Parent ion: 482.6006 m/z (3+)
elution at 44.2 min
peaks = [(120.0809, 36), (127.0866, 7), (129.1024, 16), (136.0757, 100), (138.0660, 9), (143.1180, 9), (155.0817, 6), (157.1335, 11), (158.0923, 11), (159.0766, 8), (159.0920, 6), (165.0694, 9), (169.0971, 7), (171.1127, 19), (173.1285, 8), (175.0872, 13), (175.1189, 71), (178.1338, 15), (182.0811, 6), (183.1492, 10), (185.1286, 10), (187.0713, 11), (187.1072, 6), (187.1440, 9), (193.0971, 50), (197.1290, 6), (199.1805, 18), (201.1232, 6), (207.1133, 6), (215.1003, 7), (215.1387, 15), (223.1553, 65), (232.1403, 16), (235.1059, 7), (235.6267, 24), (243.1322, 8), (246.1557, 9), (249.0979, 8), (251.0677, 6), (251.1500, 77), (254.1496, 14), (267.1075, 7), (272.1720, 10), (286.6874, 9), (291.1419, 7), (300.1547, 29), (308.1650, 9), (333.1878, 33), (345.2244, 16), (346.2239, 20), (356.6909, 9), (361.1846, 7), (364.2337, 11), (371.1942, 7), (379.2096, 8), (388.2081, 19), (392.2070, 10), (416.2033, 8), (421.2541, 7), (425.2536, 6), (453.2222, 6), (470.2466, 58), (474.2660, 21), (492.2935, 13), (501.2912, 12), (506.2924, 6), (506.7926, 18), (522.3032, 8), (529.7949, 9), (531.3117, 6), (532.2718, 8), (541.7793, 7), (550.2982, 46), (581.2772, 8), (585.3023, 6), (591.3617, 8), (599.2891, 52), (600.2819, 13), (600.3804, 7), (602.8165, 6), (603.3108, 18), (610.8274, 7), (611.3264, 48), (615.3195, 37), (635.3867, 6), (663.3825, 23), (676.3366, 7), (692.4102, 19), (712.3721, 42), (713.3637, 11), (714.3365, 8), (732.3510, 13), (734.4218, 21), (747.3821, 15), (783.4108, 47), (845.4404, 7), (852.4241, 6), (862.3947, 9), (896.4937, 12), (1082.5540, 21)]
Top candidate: HLIGEIALEHSAR (99%)
PTMs: none
Elemental formula: C63H104N20O19
Share of listed intensity explained: 51%
Bond coverage: 11 of 12
Protein match: Psmd2 protein (PTSG_07610, F2UH94)
Protein positions: 159-171
Protein's organism: Salpingoeca rosetta
Order not shown by the fragments: H1-L2
Assignments: 143.1180 (internal IG-CO), 157.1335 (internal IA-CO), 158.0923 (y1-NH3), 159.0766 (internal SA), 171.1127 (internal IG), 175.1189 (y1), 185.1286 (internal IA), 187.0713 (internal GE), 215.1387 (internal EI-CO), 223.1553 (a2), 235.6267 (y4^2+), 243.1322 (internal EI), 246.1557 (y2), 249.0979 (internal EH-H2O), 251.1500 (b2), 267.1075 (internal EH), 291.1419 (y5-H2O^2+), 300.1547 (internal IGE), 333.1878 (y3), 346.2239 (b3-H2O), 356.6909 (y6^2+), 364.2337 (b3), 371.1942 (internal GEIA), 392.2070 (y7^2+), 421.2541 (b4), 453.2222 (y4-NH3), 470.2466 (y4), 522.3032 (a5), 541.7793 (y10^2+), 550.2982 (b5), 581.2772 (y5-H2O), 599.2891 (y5), 635.3867 (a6), 663.3825 (b6), 712.3721 (y6), 734.4218 (b7), 783.4108 (y7), 896.4937 (y8), 1082.5540 (y10)

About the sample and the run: The digestion used trypsin.